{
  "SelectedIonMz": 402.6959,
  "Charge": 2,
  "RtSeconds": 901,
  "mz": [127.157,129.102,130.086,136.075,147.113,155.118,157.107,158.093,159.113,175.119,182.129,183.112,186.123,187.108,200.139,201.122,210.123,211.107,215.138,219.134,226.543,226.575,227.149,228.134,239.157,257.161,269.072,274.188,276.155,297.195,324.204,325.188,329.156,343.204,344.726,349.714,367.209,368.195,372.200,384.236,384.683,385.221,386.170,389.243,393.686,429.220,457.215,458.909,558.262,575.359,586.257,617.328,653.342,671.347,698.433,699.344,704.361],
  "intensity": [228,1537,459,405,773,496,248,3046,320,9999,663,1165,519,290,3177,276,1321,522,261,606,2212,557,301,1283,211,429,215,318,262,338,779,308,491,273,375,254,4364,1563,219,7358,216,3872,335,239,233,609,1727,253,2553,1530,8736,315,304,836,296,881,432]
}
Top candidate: RGDGAELS
P(correct): 0.90
Error: -0.1 ppm; Share of listed intensity explained: 23%; Bonds covered: 4 of 7; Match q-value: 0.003; Species: Fervidobacterium pennivorans; Precursor neutral mass: 803.377 Da; Order not fixed by the main ion series: R1-D3, G4-A5
Matched peaks:
mz,ion
219.134,y2
329.156,b3
457.215,b5
586.257,b6
699.344,b7
201.122,y2-H2O
429.220,a5
558.262,a6
671.347,a7

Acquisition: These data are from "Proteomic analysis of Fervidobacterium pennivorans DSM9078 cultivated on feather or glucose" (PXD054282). Organism: Fervidobacterium pennivorans DSM 9078. Sample conditions: strain: DSM 9078; genome: CP003260. Proteins were proteolysed with trypsin. Tandem mass spectra were obtained on Orbitrap Exploris 480.